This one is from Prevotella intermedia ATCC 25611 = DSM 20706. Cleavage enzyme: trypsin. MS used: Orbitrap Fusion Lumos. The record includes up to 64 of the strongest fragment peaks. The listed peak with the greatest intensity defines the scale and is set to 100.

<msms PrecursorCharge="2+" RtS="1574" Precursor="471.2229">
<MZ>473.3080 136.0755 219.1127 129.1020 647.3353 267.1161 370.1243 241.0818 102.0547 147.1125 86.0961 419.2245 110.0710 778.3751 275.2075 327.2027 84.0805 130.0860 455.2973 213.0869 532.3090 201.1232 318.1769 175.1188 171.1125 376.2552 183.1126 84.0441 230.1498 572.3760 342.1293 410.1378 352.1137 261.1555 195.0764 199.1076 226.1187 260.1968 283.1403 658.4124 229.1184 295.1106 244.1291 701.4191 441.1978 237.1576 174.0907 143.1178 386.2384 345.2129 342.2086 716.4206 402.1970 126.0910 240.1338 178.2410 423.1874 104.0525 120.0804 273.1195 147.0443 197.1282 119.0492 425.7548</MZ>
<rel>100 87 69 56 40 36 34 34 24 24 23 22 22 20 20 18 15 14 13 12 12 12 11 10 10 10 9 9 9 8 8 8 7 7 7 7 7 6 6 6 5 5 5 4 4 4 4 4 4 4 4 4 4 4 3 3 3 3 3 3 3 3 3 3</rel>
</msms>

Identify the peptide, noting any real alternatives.
* YMDITGNK (firm, 99%)

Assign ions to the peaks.
136.0755 -> Imm-Y, 129.1020 -> y1-18, 647.3353 -> y6, 267.1161 -> a2, 147.1125 -> y1, 86.0961 -> Imm-L/I, 419.2245 -> y4, 778.3751 -> y7, 84.0805 -> Imm-K-17, 130.0860 -> y1-17, 532.3090 -> y5, 318.1769 -> y3, 410.1378 -> b3, 261.1555 -> y2, 295.1106 -> b2, 244.1291 -> y2-17, 402.1970 -> y4-17, 104.0525 -> Imm-M, 273.1195 -> internal TGN

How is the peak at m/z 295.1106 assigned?
The peak at m/z 295.1106 is b2: the first 2 residues (YM), charge 1+.

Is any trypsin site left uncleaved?
None were missed.

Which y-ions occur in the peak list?
y1, y2, y3, y4, y5, y6 and y7.

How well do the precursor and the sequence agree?
Calc. m/z 471.2235, error -1.2 ppm.